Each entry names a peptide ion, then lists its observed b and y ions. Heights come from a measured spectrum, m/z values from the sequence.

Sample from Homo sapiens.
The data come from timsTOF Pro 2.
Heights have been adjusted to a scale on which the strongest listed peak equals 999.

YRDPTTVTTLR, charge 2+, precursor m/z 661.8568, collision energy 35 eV
320.172 287 b2
435.199 454 b3
490.298 178 y4
589.367 273 y5
633.299 261 b5
690.414 454 y6
734.347 224 b6
791.462 221 y7
833.415 123 b7
888.515 999 y8
934.463 198 b8
1003.542 342 y9
1035.510 273 b9

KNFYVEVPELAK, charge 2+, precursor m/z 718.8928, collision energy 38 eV
390.214 953 b3
557.329 638 y5
656.398 999 y6
785.440 615 y7
880.456 246 b7
884.509 507 y8
1047.572 384 y9
1106.552 653 b9
1194.641 423 y10

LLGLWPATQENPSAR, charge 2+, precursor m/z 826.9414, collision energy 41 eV
284.197 660 b3
397.281 604 b4
430.241 820 y4
544.284 210 y5
583.360 999 b5
673.326 487 y6
680.413 314 b6
801.385 401 y7
852.498 475 b8
902.433 401 y8
973.470 407 y9
1070.522 666 y10
1256.602 148 y11
1426.707 278 y13

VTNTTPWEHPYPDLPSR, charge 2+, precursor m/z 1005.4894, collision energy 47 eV
416.214 676 b4
472.288 891 y4
587.315 920 y5
684.367 803 y6
944.484 911 y8
1066.495 999 b9
1081.542 353 y9
1210.585 852 y10

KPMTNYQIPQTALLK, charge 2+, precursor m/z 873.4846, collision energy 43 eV
226.155 426 b2
260.197 822 y2
357.195 475 b3
545.366 335 y5
572.286 798 b5
673.424 360 y6
735.349 804 b6
770.477 999 y7
863.408 530 b7
883.561 944 y8
976.492 883 b8
1011.620 299 y9
1486.772 408 b13

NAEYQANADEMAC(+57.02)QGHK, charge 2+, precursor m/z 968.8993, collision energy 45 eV
606.252 999 b5
862.369 426 b8
960.403 547 y8
1075.430 439 y9
1260.510 407 y11